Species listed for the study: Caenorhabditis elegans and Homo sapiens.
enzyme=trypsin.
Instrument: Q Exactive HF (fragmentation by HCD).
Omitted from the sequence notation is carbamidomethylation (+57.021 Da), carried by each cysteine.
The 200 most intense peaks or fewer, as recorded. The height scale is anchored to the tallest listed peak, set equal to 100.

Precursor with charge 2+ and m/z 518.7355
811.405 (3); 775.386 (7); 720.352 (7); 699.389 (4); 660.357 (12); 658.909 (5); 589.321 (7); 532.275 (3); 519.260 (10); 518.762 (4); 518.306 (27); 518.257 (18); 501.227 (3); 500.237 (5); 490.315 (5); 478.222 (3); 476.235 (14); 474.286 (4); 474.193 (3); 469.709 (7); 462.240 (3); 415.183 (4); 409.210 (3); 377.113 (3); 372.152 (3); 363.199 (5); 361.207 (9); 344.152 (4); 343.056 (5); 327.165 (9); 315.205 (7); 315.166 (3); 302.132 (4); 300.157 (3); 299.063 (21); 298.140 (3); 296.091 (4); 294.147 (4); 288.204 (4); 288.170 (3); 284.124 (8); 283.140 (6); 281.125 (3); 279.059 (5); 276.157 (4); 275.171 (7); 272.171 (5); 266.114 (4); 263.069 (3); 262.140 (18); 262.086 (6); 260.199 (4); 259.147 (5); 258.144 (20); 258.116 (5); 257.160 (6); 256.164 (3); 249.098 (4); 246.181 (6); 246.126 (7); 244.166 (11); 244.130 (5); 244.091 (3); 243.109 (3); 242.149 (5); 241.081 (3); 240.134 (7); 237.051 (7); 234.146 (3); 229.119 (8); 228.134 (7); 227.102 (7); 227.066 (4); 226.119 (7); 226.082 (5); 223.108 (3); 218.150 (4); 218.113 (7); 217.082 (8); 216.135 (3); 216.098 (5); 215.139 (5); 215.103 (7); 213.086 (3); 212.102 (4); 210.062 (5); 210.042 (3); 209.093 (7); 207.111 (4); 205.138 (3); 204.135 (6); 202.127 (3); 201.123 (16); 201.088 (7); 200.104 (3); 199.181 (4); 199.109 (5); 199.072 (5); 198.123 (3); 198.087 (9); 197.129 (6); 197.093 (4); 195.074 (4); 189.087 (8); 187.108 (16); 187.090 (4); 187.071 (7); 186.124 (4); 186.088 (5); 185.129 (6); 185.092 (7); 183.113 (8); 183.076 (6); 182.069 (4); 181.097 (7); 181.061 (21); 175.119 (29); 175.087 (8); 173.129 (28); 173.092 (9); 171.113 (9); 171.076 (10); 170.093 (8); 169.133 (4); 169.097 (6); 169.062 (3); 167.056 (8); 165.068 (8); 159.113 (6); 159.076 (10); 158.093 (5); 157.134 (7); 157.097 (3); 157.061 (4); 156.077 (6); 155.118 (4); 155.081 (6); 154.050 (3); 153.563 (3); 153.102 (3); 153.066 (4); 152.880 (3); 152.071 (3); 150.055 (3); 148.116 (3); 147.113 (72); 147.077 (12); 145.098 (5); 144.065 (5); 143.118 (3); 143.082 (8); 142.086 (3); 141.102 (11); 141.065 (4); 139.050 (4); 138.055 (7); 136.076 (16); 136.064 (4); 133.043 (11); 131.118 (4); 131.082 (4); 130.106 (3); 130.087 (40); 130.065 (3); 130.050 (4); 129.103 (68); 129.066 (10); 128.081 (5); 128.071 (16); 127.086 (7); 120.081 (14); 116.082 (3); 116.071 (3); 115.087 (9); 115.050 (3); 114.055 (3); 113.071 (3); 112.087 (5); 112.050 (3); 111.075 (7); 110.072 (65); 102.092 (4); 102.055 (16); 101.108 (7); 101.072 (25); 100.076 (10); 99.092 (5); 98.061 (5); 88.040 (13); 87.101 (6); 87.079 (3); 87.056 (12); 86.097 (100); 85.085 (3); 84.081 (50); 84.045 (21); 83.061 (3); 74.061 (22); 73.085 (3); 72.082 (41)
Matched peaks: 147.113 [y(1) +K] | 262.140 [y(2) +D] | 361.207 [y(3) +V] | 476.235 [y(4) +D] | 589.321 [y(5) +I] | 660.357 [y(6) +A] | 775.386 [y(7) +D] | 262.086 [b(2) +NM(ox)] | 377.113 [b(3) +D] | 129.103 [y(1)-H2O] | 130.087 [y(1)-NH3] | 244.130 [y(2)-H2O] | 198.087 [b(2)-CH4SO] | 87.056 [a(1)] | 300.157 [int(DAI)] | 415.183 [int(DAID)] | 72.082 [imm. V] | 84.081 [imm. K-NH3] | 86.097 [imm. L/I] | 88.040 [imm. D] | 101.108 [imm. K] | 73.085 [imm. V iso1] | 85.085 [imm. K-NH3 iso1] | 87.101 [imm. L/I iso1] | 148.116 [y(1) iso1]
Interpretation: NM(ox)DAIDVDK, 99%
Modifications: oxidation on M2
Monoisotopic mass: 1035.4543 Da
Mass error: +2.1 ppm
Share of listed intensity explained: 30%
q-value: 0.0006
Protein: Twitchin (unc-22, Q23551)
Neutral mass: 1035.456 Da